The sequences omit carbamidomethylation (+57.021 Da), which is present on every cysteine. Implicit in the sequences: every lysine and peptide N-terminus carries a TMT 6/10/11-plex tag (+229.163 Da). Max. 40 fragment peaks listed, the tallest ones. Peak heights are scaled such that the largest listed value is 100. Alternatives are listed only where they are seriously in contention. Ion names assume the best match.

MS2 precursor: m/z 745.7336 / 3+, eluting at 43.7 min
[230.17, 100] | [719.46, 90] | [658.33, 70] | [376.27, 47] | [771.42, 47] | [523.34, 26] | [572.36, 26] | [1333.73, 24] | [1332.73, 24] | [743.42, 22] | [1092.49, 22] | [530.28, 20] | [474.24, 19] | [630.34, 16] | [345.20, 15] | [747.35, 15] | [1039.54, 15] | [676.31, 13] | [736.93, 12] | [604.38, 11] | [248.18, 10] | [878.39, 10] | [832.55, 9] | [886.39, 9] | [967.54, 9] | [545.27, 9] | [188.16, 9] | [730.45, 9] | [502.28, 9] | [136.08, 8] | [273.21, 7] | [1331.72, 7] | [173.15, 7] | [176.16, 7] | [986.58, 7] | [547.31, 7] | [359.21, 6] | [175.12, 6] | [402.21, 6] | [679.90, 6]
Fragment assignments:
376.27 y1
572.36 y5^2
359.21 b1
474.24 b2
545.27 b3
676.31 b4
747.35 b5
878.39 b6
1092.49 b8
230.17 intact tag
First choice: EDAMAMVDHCLKK
How sure: 0.99
Other candidates: none
Formula: C87[13C]12H166N21[15N]3O27S3; Monoisotopic mass: 2234.1830 Da; Precursor mass error: -1.8 ppm; Bond coverage: 8 of 12; Protein's organism: Homo sapiens; Residues the ladder does not order: V7-D8, H9-K12

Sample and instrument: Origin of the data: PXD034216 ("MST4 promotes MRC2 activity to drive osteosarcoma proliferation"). The biological material was derived from Homo sapiens. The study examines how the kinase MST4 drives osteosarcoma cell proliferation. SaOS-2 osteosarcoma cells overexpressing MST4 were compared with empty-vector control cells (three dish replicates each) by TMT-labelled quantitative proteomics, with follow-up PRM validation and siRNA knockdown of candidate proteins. Recorded for this sample: strain: SaOS-2; material: osteosarcoma cells; tmt mix: MST4 overexpression and empty vector control, three replicates each. Digestion was done with trypsin. Spectra from Orbitrap Fusion, fragmentation method HCD.